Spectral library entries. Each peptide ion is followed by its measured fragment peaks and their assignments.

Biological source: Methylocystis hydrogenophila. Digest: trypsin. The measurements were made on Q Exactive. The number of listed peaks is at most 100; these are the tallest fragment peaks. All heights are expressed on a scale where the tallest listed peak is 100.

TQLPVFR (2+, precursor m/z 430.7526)
70.066:11 P immonium
72.081:10 V immonium
73.048:2
74.061:40 a1
84.045:7 Q-17 immonium
84.081:3
86.097:27 L/I immonium
91.058:2
101.071:3 Q immonium
102.055:2
110.072:4
119.082:49
120.081:7 F immonium
129.103:4
130.086:1
136.076:3
147.113:3
157.134:3
158.093:2 y1-17
167.056:2
169.134:4 int. PV-28
173.129:2
175.119:16 y1
178.050:2
183.150:2 int. LP-28
186.087:3
187.108:2
195.076:20
197.128:5 int. PV
202.119:7 a2
211.144:1 int. LP
212.103:7 b2-18
213.087:2 b2-17
214.155:2 int. QL-28
230.114:100 b2
237.123:3
242.149:2 int. QL
244.165:2
259.658:13 y4^2
262.154:2
298.177:1
305.161:6 y2-17
322.188:3 y2
343.199:6 b3
359.030:3
360.028:5
361.027:4
371.224:3
391.714:6
421.253:3 y3
501.283:5 y4-17
518.309:97 y4
613.384:2
614.370:2 y5-17
631.393:52 y5
742.424:5 y6-17
759.450:2 y6
Conf.: 99%

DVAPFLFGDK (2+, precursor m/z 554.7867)
84.045:2
84.081:2 K-17 immonium
86.097:20 L/I immonium
101.071:1
102.055:1
110.071:3
120.081:10 F immonium
127.087:4
129.103:4 y1-18
130.086:2 y1-17
136.076:4
141.102:5 int. AP-28
142.086:4
143.118:1
147.112:4 y1
157.133:2
169.097:7 int. AP
175.119:3
185.128:1
185.164:2
187.108:100 a2
201.123:2
213.086:1
213.160:1
215.103:69 b2
217.134:9 int. PF-28
229.117:2
233.165:1 int. FL-28
245.128:11 int. PF
261.159:2 int. FL
262.140:2 y2
286.140:8 b3
316.167:2 int. APF
319.161:7 y3
328.187:7
358.212:8 int. PFL
361.182:1
412.221:41 y7^2
429.250:3 int. APFL
433.208:2 int. LFGD
447.740:6 y8^2
448.234:1
466.230:16 y4
477.287:2
480.773:2
505.283:3 int. PFLF
561.262:1
562.305:1 int. PFLFG
579.313:16 y5
632.299:2
677.329:4 int. PFLFGD
681.368:3
726.382:17 y6
748.370:1
794.463:1
805.431:1 y7-18
823.434:51 y7
834.500:1
876.453:1
894.471:27 y8
996.566:2
Conf.: 99%

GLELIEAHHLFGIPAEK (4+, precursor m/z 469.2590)
129.102:13 y1-18
130.086:10 y1-17
136.076:8
141.066:3
141.102:8 int. PA-28
143.118:100 a2
147.113:16 y1
157.134:6
159.077:11
169.097:17 int. PA
171.113:26 b2
173.092:3
175.119:8
183.149:8 int. IP-28
185.128:5
187.071:12
197.129:15
197.165:4
199.180:11
207.113:4
209.104:5 int. AH
211.144:2 int. IP
215.139:42 int. LE-28
217.137:5
222.626:27 y4^2
225.123:4 int. LE-18
240.134:6
243.134:17 int. LE
244.166:5
251.150:4 int. HL
258.107:4
258.145:17 y2-18
275.125:3 int. HH
276.155:14 y2
286.140:16
288.203:5
298.140:21 int. PAE
300.156:21 b3
310.212:4
316.149:7
318.112:5
329.182:4 y3-18
338.146:6 int. EAH
338.207:4
339.204:3 int. GIPA
346.162:3 int. AHH
347.193:18 y3
357.176:6
365.217:5
371.192:9
399.224:5
406.706:4
413.240:5 b4
426.234:5 y4-18
435.270:5
442.310:8
444.246:89 y4
452.288:4
475.206:7 int. EAHH
500.764:4 b9^2
506.307:23
517.273:6
543.308:4
560.296:4
562.639:7
565.294:5
568.323:4
574.811:10 y10^2
588.291:10
607.836:5
610.333:9 y11^2
614.349:11 y6
616.843:4
619.394:21
630.844:2 b11^2
659.350:5 b12^2
665.847:8 y12-18^2
673.377:3
674.854:20 y12^2
675.353:22 y12^2 M+1
701.374:6
704.431:4
729.428:16
731.399:17 y13^2
735.369:4
750.433:10
752.330:4
761.420:14 y7
776.415:3
792.378:7
812.407:8
813.399:3
830.412:4
874.503:11 y8
877.467:4
905.463:14
925.486:4
1000.523:6 b9
1011.560:10 y9
1018.540:10
Conf.: 99%

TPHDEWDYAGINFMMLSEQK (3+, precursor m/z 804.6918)
119.049:5
120.081:41 F immonium
129.066:5 int. AG
129.102:14 y1-18
130.065:13
130.086:9 y1-17
136.076:100 Y immonium
143.118:33
147.113:15 y1
159.091:13 W immonium
171.113:17 a2
186.088:5
203.118:6
207.111:5
217.082:8 int. SE
217.137:5
228.134:13 int. IN
234.124:29 int. NF-28
235.123:5
239.150:4
240.134:9
251.101:5
251.122:8
253.093:15 int. HD
257.160:22 y2-18
258.144:30 y2-17
262.118:21 int. NF
263.088:7 int. MM
275.171:32 y2
279.121:7
285.155:32 int. GIN
292.128:5 int. YAG
318.155:5 b3-18
336.167:7 b3
345.140:10 int. SEQ
350.145:7 int. PHD
369.176:5
376.131:5
382.135:11 int. HDE
386.203:26 y3-18
393.158:21 int. NFM
404.214:17 y3
410.159:5 int. FMM
432.224:5 int. GINF
441.173:8 b7^2
451.193:7 b4
458.227:5 int. LSEQ
473.238:5 y4-18
474.221:7 y4-17
479.187:9 int. PHDE
491.246:83 y4
508.708:5
522.706:9 b8^2
524.198:7 int. NFMM
558.225:6 b9^2
568.213:5 int. HDEW
577.730:6 b10-18^2
580.235:10 b5
586.735:10 b10^2
587.228:5
592.250:5
604.330:52 y5
637.277:8
665.256:7
674.782:13
683.241:34
700.299:4 b12^2
735.370:70 y6
765.326:5 b13-17^2
766.317:8 b6
773.834:8 b13^2
774.333:10 b13^2 M+1
780.293:16 int. PHDEWD
818.310:5
846.304:9
863.328:10 b7-18
866.410:62 y7
881.341:39 b7
917.341:7
943.355:5
974.363:17
1009.398:4
1013.479:34 y8
1016.412:6 a8
1023.464:5
1026.396:8 b8-18
1044.406:22 b8
1071.419:7
1097.431:7 b9-18
1110.495:13 y9-17
1115.441:19 b9
1127.521:49 y9
1138.493:6
1154.453:14 b10-18
1172.464:71 b10
1211.680:16
1280.601:5 y11-17
1285.547:9 b11
1297.626:10 y11
1399.589:6 b12
Conf.: 99%